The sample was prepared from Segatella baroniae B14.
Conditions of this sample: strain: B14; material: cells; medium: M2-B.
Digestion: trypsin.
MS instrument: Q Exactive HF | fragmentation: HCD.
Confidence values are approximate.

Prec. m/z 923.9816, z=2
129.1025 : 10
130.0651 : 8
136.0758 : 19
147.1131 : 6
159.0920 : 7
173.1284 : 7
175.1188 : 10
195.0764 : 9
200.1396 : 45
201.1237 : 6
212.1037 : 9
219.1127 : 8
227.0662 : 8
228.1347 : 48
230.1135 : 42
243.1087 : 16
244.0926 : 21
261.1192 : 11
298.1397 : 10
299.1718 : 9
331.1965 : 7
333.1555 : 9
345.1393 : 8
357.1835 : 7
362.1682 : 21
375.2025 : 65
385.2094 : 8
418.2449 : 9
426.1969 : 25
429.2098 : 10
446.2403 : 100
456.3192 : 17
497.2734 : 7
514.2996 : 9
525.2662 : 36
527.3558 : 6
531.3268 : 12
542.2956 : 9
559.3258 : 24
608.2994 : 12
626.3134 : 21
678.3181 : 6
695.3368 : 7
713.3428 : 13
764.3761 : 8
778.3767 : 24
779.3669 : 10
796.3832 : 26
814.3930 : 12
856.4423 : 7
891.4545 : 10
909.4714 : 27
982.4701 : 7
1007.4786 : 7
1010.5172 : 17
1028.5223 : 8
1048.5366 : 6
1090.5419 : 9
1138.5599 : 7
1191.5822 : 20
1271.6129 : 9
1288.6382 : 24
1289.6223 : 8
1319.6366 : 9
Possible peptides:
* NIFAIPAEQVTSTITQN [almost certain]
PTMs: none
Precursor mass error: +0.8 ppm
Share of listed intensity explained: 61%
Backbone bonds with an ion: 8 of 16
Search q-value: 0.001
Taxon: Segatella baroniae
Precursor neutral mass: 1845.949 Da
Peak identities: int VT-28 at 173.1284; a2 at 200.1396; int VT at 201.1237; int TQ-18 at 212.1037; int FA at 219.1127; b2 at 228.1347; int TQ at 230.1135; y2-18 at 243.1087; y2-17 at 244.0926; y2 at 261.1192; int PAE at 298.1397; y3-17 at 345.1393; y3 at 362.1682; b3 at 375.2025; a4 at 418.2449; int PAEQ at 426.1969; b4-17 at 429.2098; b4 at 446.2403; int PAEQV at 525.2662; a5 at 531.3268; b5-17 at 542.2956; b5 at 559.3258; int PAEQVT at 626.3134; y7 at 764.3761; y11 at 1191.5822; y12-17 at 1271.6129; y12 at 1288.6382